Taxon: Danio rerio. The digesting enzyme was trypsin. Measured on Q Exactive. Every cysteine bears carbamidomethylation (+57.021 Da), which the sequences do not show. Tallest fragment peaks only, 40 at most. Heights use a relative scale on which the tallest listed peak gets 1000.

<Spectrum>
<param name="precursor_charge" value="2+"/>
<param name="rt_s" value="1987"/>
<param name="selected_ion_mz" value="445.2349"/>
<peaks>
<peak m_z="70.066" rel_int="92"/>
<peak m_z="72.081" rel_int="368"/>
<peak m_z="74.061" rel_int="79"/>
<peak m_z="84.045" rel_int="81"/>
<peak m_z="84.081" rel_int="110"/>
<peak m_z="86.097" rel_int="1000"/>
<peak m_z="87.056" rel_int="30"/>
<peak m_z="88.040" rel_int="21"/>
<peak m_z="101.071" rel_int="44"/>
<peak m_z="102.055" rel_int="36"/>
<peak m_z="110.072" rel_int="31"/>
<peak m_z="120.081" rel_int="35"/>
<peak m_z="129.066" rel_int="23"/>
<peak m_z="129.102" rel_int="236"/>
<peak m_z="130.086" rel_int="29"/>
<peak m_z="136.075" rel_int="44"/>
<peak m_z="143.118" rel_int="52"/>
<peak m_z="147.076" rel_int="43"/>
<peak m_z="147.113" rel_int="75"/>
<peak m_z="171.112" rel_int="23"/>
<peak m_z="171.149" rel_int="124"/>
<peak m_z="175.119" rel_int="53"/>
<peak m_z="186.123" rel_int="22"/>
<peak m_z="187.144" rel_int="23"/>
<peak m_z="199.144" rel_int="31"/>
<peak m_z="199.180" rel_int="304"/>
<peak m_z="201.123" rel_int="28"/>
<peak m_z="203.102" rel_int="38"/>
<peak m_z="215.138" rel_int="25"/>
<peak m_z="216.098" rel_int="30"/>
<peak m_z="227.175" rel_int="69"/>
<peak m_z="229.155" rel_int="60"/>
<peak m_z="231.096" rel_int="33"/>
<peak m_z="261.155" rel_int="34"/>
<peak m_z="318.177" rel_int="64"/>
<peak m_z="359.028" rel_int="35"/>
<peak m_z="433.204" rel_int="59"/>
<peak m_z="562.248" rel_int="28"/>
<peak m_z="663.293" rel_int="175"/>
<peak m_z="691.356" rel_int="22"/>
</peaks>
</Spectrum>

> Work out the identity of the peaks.
74.061 imm(T), 84.045 imm(E-H2O), 84.081 imm(K-NH3), 86.097 imm(L/I), 87.056 imm(N), 88.040 imm(D), 102.055 imm(E), 129.102 y1-H2O, 130.086 y1-NH3, 147.113 y1, 187.144 LT-CO internal, 199.180 a2, 203.102 TE-CO internal, 215.138 LT internal, 227.175 b2, 231.096 TE internal, 261.155 y2, 318.177 y3, 433.204 y4, 562.248 y5, 663.293 y6

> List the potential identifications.
LLTEDGNK [99%]

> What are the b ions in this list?
b2.

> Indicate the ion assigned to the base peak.
The ion imm(L/I) gives the peak at m/z 86.097; it corresponds to the immonium ion of leucine or isoleucine.

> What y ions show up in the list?
y1, y2, y3, y4, y5 and y6.